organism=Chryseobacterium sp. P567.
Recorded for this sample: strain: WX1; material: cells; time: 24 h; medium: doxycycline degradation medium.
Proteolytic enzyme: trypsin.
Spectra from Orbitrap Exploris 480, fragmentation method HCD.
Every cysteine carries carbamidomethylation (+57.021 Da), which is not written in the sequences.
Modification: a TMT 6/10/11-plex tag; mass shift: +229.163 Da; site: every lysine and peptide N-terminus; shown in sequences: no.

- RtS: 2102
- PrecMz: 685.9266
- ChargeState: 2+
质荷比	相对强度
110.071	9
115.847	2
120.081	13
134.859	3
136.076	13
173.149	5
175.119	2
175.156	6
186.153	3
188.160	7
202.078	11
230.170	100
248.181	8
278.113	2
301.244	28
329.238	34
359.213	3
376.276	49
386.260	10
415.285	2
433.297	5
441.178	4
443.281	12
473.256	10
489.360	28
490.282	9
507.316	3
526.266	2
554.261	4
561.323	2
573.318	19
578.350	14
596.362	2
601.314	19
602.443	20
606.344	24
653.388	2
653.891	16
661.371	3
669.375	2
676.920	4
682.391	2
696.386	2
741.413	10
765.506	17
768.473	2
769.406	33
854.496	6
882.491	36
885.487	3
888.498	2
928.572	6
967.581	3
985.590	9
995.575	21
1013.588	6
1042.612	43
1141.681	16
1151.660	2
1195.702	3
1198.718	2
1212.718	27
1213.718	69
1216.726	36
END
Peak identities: 376.28 y1+ +K; 489.36 y2+ +L; 602.44 y3+ +L; 765.51 y4+ +Y; 928.57 y5+ +Y; 985.59 y6+ +G; 1042.61 y7+ +G; 329.24 b1+ +V; 386.26 b2+ +G; 443.28 b3+ +G; 606.34 b4+ +Y; 769.41 b5+ +Y; 882.49 b6+ +L; 995.58 b7+ +L; 301.24 a1+; 415.29 a3+; 578.35 a4+; 741.41 a5+; 854.50 a6+; 967.58 a7+; 676.92 precursor-H2O++; 278.11 GGY internal; 441.18 GGYY internal; 136.08 imm Y; 230.17 cleaved tag
Call: VGGYYLLK (0.99)
Elemental formula: C61[13C]8H109N11[15N]2O15 | Monoisotopic mass: 1369.8375 Da | Precursor error: +0.8 ppm | Backbone bonds with an ion: 7 of 7 | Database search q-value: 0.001 | Observed mass: 1369.839 Da